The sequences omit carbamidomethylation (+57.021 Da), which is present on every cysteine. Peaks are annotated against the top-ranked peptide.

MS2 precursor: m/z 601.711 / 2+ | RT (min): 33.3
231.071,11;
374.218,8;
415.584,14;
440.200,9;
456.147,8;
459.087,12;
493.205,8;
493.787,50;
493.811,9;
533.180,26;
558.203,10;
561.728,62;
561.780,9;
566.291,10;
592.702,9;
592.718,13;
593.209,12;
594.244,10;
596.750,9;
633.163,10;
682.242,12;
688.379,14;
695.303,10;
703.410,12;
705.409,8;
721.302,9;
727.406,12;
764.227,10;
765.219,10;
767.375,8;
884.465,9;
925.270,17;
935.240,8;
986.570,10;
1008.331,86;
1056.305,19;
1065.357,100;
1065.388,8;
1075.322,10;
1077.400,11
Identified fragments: 764.227 is y4; 456.147 is y5++ +F; 1008.331 is y6 +P; 1065.357 is y7 +G; 533.180 is y7++; 682.242 is b5; 925.270 is b6 +Y(ph); 1056.305 is b7 +M; 592.702 is precursor-H2O++; 593.209 is precursor-H2O++ isotope
Best hit: HGPFY(ph)Y(ph)MK, probability 99%
Theoretical neutral mass: 1201.4069 Da
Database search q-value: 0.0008
Order not fixed by the main ion series: none

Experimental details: The analysed material came from Homo sapiens. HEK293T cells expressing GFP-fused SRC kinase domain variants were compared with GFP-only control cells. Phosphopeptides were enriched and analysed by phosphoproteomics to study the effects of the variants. Conditions of this sample: strain: HEK293T; material: cell lysate; extract: TiO2 phosphopeptide enrichment. Proteolysis: trypsin.